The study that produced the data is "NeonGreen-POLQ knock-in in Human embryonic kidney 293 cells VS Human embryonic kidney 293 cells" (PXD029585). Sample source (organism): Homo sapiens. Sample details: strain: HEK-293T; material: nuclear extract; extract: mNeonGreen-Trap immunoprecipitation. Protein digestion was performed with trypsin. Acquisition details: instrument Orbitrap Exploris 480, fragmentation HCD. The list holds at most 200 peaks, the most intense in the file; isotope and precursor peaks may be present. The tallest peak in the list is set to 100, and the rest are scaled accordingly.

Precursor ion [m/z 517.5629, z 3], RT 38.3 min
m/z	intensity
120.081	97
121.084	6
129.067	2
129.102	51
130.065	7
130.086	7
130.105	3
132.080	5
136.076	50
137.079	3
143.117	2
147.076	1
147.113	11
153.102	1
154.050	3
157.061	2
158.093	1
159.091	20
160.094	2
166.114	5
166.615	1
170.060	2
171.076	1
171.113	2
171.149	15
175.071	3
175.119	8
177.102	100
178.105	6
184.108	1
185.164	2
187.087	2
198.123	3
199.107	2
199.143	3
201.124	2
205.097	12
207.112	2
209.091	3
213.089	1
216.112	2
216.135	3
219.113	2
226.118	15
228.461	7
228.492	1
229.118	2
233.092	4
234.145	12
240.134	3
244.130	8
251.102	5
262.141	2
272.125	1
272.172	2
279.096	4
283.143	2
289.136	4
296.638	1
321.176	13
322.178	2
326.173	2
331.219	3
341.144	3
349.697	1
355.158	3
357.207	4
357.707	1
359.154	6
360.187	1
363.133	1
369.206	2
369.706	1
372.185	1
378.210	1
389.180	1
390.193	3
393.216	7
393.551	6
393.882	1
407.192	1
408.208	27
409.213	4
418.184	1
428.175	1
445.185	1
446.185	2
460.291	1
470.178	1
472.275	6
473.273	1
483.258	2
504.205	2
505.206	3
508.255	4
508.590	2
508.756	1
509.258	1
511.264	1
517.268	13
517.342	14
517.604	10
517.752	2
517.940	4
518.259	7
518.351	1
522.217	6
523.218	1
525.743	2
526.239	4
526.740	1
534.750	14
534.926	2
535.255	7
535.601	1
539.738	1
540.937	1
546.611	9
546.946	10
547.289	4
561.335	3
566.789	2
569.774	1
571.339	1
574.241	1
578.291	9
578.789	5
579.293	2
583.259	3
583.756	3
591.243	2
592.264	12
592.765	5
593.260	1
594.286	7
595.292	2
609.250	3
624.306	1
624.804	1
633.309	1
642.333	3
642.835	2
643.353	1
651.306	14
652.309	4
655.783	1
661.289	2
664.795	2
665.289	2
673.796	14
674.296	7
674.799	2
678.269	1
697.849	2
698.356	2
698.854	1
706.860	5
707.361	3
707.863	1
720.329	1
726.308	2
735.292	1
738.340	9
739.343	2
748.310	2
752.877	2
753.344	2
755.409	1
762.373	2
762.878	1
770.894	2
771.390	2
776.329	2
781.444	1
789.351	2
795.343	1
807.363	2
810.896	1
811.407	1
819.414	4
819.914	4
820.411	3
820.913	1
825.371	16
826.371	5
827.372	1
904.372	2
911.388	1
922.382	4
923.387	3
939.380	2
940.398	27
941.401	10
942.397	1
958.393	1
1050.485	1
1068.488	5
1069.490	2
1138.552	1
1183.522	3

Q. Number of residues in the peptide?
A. It has 14 residues.

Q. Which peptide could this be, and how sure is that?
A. GFYDKDSSGWSSSK (prob. 99%)

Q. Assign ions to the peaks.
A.
120.081  imm(F)
121.084  imm(F) M+1
129.102  y1-H2O
130.086  y1-NH3
130.105  y1-H2O M+1
136.076  imm(Y)
137.079  imm(Y) M+1
147.076  SS-CO internal
147.113  y1
157.061  SS-H2O internal
159.091  imm(W)
160.094  imm(W) M+1
175.071  SS internal
177.102  a2
178.105  a2 M+1
187.087  b2-H2O
205.097  b2
216.135  y2-H2O
234.145  y2
244.130  DK internal
251.102  YD-CO internal
279.096  YD internal
289.136  y5-NH3++
321.176  y3
322.178  y3 M+1
359.154  DKD internal
390.193  y4-H2O
407.192  YDK internal
408.208  y4
409.213  y4 M+1
446.185  DKDS internal
522.217  YDKD internal
523.218  YDKD internal M+1
525.743  y10-H2O++
526.239  y10-NH3++
526.740  y10-NH3++ M+1
534.750  y10++
535.255  y10++ M+1
583.259  y11-H2O++
583.756  y11-H2O++ M+1
592.264  y11++
592.765  y11++ M+1
594.286  y5
595.292  y5 M+1
651.306  y6
652.309  y6 M+1
664.795  y12-H2O++
673.796  y12++
674.296  y12++ M+1
674.799  y12++ M+2
720.329  y7-H2O
726.308  b6
738.340  y7
739.343  y7 M+1
807.363  y8-H2O
825.371  y8
826.371  y8 M+1
827.372  y8 M+2
922.382  y9-H2O
923.387  y9-H2O M+1
939.380  b9-H2O
940.398  y9
941.401  y9 M+1
942.397  y9 M+2
1050.485  y10-H2O
1068.488  y10
1069.490  y10 M+1
1183.522  y11